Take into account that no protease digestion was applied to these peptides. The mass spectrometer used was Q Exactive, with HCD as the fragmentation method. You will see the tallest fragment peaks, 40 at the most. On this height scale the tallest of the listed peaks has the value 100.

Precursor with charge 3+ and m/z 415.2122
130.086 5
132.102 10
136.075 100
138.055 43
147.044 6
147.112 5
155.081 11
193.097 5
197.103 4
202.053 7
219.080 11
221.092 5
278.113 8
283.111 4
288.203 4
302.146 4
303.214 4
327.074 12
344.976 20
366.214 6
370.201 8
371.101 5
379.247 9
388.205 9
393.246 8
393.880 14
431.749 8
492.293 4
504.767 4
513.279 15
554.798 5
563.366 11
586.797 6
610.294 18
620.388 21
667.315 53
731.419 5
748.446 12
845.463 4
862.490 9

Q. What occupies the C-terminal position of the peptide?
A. Lysine (K).

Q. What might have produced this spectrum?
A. AM[+15.9949]YNQGFIRK
Estimated confidence: confident

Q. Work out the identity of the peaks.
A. 147.112 [y_1], 303.214 [y_2], 563.366 [y_4], 620.388 [y_5], 748.446 [y_6], 862.490 [y_7], 431.749 [y_7^2], 513.279 [y_8^2], 586.797 [y_9^2], 219.080 [b_2], 130.086 [y_1-17], 731.419 [y_6-17], 366.214 [y_6-17^2], 845.463 [y_7-17], 504.767 [y_8-17^2], 554.798 [y_9-64^2], 155.081 [b_2-64], 393.880 [p-64^3], 278.113 [internal YN], 136.075 [immonium Y]

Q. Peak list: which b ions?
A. b2.

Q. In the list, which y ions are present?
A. y1, y2, y4, y5, y6, y7, y8 and y9.

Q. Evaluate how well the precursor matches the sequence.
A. The calculated m/z equals 415.2133; accordingly, the error equals -2.5 ppm.